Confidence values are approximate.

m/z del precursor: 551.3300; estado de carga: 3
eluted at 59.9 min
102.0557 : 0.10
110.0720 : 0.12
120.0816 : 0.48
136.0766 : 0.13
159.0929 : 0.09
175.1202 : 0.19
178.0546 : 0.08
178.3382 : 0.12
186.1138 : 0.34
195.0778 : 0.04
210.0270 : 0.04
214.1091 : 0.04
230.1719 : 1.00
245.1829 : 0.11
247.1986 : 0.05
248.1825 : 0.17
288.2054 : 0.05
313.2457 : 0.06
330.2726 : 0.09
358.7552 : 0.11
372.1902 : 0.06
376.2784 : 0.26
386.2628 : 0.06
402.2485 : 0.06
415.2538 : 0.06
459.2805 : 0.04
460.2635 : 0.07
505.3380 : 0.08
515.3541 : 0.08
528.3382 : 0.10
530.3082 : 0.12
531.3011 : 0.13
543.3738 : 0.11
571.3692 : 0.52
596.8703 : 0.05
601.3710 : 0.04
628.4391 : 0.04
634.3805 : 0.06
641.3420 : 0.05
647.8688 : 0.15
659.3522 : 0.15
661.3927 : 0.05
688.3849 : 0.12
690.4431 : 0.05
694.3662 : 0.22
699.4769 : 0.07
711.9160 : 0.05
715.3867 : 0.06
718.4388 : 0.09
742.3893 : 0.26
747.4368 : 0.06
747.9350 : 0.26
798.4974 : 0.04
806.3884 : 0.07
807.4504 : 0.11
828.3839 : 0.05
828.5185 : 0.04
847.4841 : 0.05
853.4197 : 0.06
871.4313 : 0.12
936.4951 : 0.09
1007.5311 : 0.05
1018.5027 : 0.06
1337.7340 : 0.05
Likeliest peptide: [TMT6plex]-TEAYLEAIRK[TMT6plex], probability 0.99
Mods: a TMT 6/10/11-plex tag on the N-terminus and a TMT 6/10/11-plex tag on K10 | Formula: C69[13C]8H128N16[15N]2O21 | Calculated mass: 1650.9711 Da | Precursor mass error: -1.7 ppm | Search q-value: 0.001 | Precursor neutral mass: 1650.968 Da
Assigned peaks:
ion	m/z
whole tag	230.17
y1	376.28
b4	694.37
imm(Y)	136.08
b3	531.30
b5	807.45
y4++	358.76
imm(E)	102.06
b6	936.50
y2-NH3	515.35
y4-NH3	699.48
b2	460.26
b7	1007.53
y9++	661.39
y8++	596.87
y3-NH3	628.44
y5-NH3	828.52

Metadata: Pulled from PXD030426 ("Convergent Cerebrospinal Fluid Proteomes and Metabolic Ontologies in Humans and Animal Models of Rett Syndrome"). Species listed for the study: Homo sapiens and Rattus norvegicus. Peptides were produced with trypsin as the protease. The peptide ions were fragmented by HCD; the mass spectrometer was Orbitrap Fusion Lumos.